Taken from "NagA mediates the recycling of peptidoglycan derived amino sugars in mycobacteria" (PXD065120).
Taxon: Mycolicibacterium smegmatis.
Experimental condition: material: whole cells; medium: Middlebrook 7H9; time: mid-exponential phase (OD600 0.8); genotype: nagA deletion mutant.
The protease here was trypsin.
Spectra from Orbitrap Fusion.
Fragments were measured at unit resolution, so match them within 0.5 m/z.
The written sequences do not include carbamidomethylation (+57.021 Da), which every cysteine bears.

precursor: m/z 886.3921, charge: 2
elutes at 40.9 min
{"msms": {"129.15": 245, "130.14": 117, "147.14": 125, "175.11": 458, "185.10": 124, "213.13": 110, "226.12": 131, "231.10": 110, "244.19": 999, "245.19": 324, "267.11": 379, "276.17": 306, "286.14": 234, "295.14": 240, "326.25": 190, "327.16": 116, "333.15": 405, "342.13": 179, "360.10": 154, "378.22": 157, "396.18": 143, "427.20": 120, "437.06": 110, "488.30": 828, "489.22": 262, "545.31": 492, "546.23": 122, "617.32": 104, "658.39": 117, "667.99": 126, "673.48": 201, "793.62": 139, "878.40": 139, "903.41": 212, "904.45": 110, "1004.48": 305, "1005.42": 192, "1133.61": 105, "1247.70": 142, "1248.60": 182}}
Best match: FFTENETTEQPDGTR
Estimated confidence: confident, 99%
Competing matches: none
Molecular formula: C75H110N20O30
Precursor mass error: -0.0 ppm
Explained intensity: 43%
Bonds covered: 11 of 14
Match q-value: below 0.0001
Protein match: Methionine--tRNA ligase (metG, I7FSA8)
Protein positions: 133-147
Protein's organism: Mycolicibacterium smegmatis
Observed mass: 1770.770 Da
Annotated peaks: y1 (175.11), y2 (276.17), y3 (333.15), y5 (545.31), y6 (673.48), y8 (903.41), y9 (1004.48), y10 (1133.61), y11 (1247.70), b2 (295.14), b3 (396.18), b3-H2O (378.22), a2 (267.11), y5 isotope (546.23), y8 isotope (904.45), y9 isotope (1005.42)